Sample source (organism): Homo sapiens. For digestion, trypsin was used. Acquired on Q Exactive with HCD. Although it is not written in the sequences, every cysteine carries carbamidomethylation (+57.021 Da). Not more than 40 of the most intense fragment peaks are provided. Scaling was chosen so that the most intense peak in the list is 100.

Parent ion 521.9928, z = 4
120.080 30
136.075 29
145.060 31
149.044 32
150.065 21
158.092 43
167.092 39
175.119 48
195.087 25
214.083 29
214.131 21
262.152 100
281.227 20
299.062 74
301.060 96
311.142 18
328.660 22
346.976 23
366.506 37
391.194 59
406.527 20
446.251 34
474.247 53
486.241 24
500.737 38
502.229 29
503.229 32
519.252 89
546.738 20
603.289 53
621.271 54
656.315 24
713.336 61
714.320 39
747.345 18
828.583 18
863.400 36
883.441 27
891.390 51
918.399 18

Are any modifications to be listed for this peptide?
None to report.

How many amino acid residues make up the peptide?
Peptide length = 20 residues.

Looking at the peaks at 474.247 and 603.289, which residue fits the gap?
gap=129.042; residue=glutamate (E); residue mass=129.043

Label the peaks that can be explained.
136.075 immonium Y, 145.060 int(SG), 158.092 y1-NH3, 167.092 int(GH-CO), 175.119 y1, 195.087 int(GH), 214.131 b2, 262.152 y2, 328.660 y5²⁺, 391.194 y3, 446.251 a4, 474.247 b4, 502.229 y4-NH3, 519.252 y4, 603.289 b5, 621.271 b13-H2O²⁺, 656.315 y5, 713.336 y6, 747.345 b7, 863.400 a9, 883.441 y8, 891.390 b9

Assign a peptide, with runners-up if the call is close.
RGPYESGSGHSSGLGHQESR
Chance of being right: 99%
Other possibilities: nothing close

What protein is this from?
Hornerin (HRNR, Q86YZ3), residues 571 to 590.

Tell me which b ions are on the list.
b2, b4, b5, b7 and b9.